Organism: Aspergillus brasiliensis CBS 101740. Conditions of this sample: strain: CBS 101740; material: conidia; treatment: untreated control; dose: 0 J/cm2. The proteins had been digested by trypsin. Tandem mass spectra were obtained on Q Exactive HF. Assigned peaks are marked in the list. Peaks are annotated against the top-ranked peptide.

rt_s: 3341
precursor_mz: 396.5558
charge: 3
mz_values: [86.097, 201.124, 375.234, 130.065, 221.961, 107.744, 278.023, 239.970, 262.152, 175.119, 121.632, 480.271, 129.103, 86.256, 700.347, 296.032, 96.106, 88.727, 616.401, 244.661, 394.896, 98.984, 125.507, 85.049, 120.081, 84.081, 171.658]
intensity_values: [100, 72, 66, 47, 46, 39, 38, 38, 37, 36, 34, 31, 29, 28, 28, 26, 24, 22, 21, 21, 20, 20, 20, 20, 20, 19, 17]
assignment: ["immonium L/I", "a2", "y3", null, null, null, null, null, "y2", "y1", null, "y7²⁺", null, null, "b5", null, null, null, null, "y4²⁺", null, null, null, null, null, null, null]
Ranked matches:
* DIRWELISR	99%
Calculated monoisotopic mass: 1186.6459 Da | Mass error: -0.2 ppm | Intensity explained: 43% | Protein match: 26S proteasome regulatory subunit 7 homolog (ASPBRDRAFT_168694, A0A1L9UVK0) | Residues: 373-381 | Organism: Aspergillus brasiliensis | Precursor neutral mass: 1186.646 Da | Order not fixed by the main ion series: D1-I2, R3-E5